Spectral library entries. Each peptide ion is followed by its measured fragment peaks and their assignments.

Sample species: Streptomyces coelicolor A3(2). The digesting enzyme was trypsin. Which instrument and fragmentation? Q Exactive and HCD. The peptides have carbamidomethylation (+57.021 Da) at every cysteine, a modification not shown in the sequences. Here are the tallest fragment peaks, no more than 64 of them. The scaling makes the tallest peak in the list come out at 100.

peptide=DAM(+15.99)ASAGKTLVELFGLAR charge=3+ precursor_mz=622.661
    101.071/12 "int AG-CO"
    102.055/12 "Imm-E"
    110.070/6
    114.066/5
    116.070/6
    120.080/47 "Imm-F"
    129.065/5 "int AG"
    129.101/100
    138.054/14
    141.065/10
    143.117/14 "int GL-CO"
    155.080/10
    157.133/10 "int LA-CO"
    158.091/20 "y1-NH3"
    159.075/40 "a2"
    159.112/10
    171.111/14 "int GL"
    173.127/20
    175.118/44 "y1"
    183.112/11
    185.128/12 "int LA"
    185.163/22 "int LV-CO"
    186.086/11
    186.122/44 "int GK"
    187.070/29 "b2"
    187.106/6
    187.142/11 "int TL-CO"
    191.083/15 "int AM(+15.99)-CO"
    200.138/12
    201.122/17 "int VE-CO"
    213.158/6 "int LV"
    215.137/26 "int TL"
    219.079/16 "int AM(+15.99)"
    229.115/10 "int VE"
    233.163/11
    242.148/12 "int GLA"
    246.154/9 "y2"
    258.143/6
    270.105/17 "b3-CH4SO"
    316.094/10 "b3-H2O"
    318.179/16 "int LFG"
    334.104/44 "b3"
    399.230/11 "y4-NH3"
    405.141/6 "b4"
    416.258/80 "y4"
    546.298/5 "y5-NH3"
    563.326/85 "y5"
    676.407/65 "y6"
    706.366/29
    766.934/11 "y15++"
    805.448/91 "y7"
    831.356/6 "b9-H2O"
    849.368/13 "b9"
    876.475/6
    904.525/42 "y8"
    954.502/5
    962.453/10 "b10"
    991.493/19
    1017.606/26 "y9"
    1100.630/10 "y10-H2O"
    1112.980/5
    1118.649/35 "y10"
    1191.587/5
    1192.602/9
Confidence in the match: very high

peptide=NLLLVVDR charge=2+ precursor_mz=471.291
    102.091/6
    107.049/1
    110.096/2
    112.086/4 "Imm-R-NH3"
    113.070/1
    113.107/2
    115.049/1
    115.086/4
    116.070/7
    120.080/7
    127.049/1
    129.101/2
    130.097/5
    136.075/2
    137.009/1
    138.090/15
    141.101/16
    143.116/1
    155.117/38
    158.055/7
    158.091/13 "y1-NH3"
    171.148/8 "int VV-CO"
    173.127/1
    175.118/63 "y1"
    183.112/25
    183.147/1
    185.163/10 "int LV-CO"
    187.105/1 "int VD-CO"
    199.143/2 "int VV"
    199.179/17 "int LL-CO"
    200.118/2
    200.124/2
    200.138/100 "a2"
    200.157/2
    203.119/2
    211.105/4 "b2-NH3"
    212.102/2
    213.159/11 "int LV"
    215.101/2 "int VD"
    227.173/24 "int LL"
    228.132/24 "b2"
    230.112/1
    236.174/6
    237.158/2
    255.106/2
    273.117/17 "y2-NH3"
    279.169/2
    282.178/12
    290.144/3 "y2"
    296.195/1
    314.167/1 "int VVD"
    323.206/4 "b3-H2O"
    324.188/4 "b3-NH3"
    326.241/6 "int LLV"
    341.215/16 "b3"
    372.185/11 "y3-NH3"
    389.211/12 "y3"
    488.278/34 "y4"
    584.334/1 "y5-NH3"
    601.266/2
    601.362/50 "y5"
    714.444/51 "y6"
    837.508/7
    961.436/1
Confidence in the match: very high

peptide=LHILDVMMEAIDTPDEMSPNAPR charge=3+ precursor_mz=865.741
    102.055/19 "Imm-E"
    104.053/29 "Imm-M"
    110.071/24 "Imm-H"
    116.070/5
    120.080/19
    129.101/17
    136.075/23
    157.132/14
    161.091/11
    166.060/13
    171.075/5
    175.118/23 "y1"
    178.133/5
    185.091/10 "int SP"
    189.086/7 "int DT-CO"
    212.101/6 "int PN"
    213.085/30 "int PD"
    217.081/18 "int DT"
    223.153/11 "a2"
    229.116/16 "int LD"
    234.121/20
    245.076/6 "int DE"
    251.148/70 "b2"
    255.143/16 "y2-NH3"
    261.088/23 "int ME"
    272.169/35 "y2"
    283.137/5 "int PNA"
    332.124/13 "int MEA"
    342.126/34 "int PDE"
    342.201/5 "int ILD"
    343.205/6 "y3"
    364.230/38 "b3"
    477.250/9 "b8++"
    479.258/6 "int HILD"
    530.327/5
    541.768/12 "b9++"
    554.300/60 "y5"
    557.248/18 "y10++"
    592.344/20 "b5"
    641.330/51 "y6"
    659.371/22
    691.408/50 "b6"
    709.366/7
    772.367/21 "y7"
    772.468/11
    773.359/5
    822.450/64 "b7"
    843.482/22
    901.416/40 "y8"
    914.523/6
    953.481/22 "b8"
    971.552/30
    972.540/15
    1016.442/27 "y9"
    1082.531/23 "b9"
    1083.520/16
    1095.493/5 "y10-H2O"
    1113.490/100 "y10"
    1153.566/28 "b10"
    1154.584/20
    1193.097/12
    1214.532/14 "y11"
    1311.552/6 "y12-H2O"
    1329.566/22 "y12"
Confidence in the match: very high

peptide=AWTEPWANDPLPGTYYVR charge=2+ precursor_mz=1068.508
    101.086/2
    118.397/4
    120.080/3
    125.070/5
    129.101/3
    130.064/17
    132.079/4
    136.075/4 "Imm-Y"
    157.504/2
    159.091/13 "Imm-W"
    175.117/9 "y1"
    183.112/3
    185.092/4
    187.085/15
    187.143/3
    215.138/4
    224.101/4
    230.128/5 "a2"
    231.095/4 "int TE"
    238.116/4
    242.111/3
    256.143/15 "int PW-CO"
    258.123/24 "b2"
    274.184/3 "y2"
    284.138/31 "int PW"
    341.159/13 "b3-H2O"
    355.173/14 "int PWA"
    359.168/5 "b3"
    395.168/3
    406.753/3
    437.247/4 "y3"
    466.201/3
    469.218/5 "int PWAN"
    470.200/10 "b4-H2O"
    503.999/3
    584.241/26 "int PWAND"
    824.905/5 "y14++"
    855.428/59 "y7"
    1026.621/11
    1065.565/100 "y9"
    1065.902/3
    1101.136/4
    1180.584/10 "y10"
    1294.636/15 "y11"
    1365.661/11 "y12"
    1648.754/5
    1649.793/9
Confidence in the match: very high